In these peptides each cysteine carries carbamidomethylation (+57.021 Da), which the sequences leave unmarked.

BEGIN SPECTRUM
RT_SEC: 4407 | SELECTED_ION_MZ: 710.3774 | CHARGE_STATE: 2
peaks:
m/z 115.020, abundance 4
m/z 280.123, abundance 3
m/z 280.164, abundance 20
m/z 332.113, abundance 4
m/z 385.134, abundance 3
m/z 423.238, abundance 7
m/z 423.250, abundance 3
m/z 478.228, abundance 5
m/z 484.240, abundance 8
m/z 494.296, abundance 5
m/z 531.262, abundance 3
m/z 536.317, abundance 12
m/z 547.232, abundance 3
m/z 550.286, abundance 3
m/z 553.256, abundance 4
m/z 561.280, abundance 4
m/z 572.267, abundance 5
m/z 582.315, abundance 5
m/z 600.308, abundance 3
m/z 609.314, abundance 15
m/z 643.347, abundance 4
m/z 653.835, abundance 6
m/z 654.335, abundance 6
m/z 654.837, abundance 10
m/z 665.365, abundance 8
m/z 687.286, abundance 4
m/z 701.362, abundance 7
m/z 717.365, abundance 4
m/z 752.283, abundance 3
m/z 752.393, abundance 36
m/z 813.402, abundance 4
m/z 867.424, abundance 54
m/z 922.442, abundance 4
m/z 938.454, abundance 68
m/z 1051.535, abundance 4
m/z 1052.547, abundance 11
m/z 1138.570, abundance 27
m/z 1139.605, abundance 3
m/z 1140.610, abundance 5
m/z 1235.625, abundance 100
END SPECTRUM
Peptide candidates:
- IAPSLADSEIFTR [99%]
Modifications: none | Molecular formula: C63H102N16O21 | Precursor error: -0.2 ppm | Intensity explained: 74% | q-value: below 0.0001 | Organism: Schizosaccharomyces pombe | Measured neutral mass: 1418.740 Da
Peak labels:
423.238 → y3
484.240 → internal-PSLAD
536.317 → y4
561.280 → y10-NH3^2
609.314 → y11-H2O^2
653.835 → y12^2
654.335 → y12^2+i
665.365 → y5
701.362 → prec-H2O^2
752.393 → y6
867.424 → y7
938.454 → y8
1051.535 → y9
1138.570 → y10
1235.625 → y11

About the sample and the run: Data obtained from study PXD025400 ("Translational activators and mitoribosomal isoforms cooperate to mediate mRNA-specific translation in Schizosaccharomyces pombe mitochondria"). Species: Schizosaccharomyces pombe 927. Sample conditions: material: mitochondria; extract: anti-cMyc immunoprecipitate. The proteins had been digested by trypsin. Instrument = timsTOF Pro.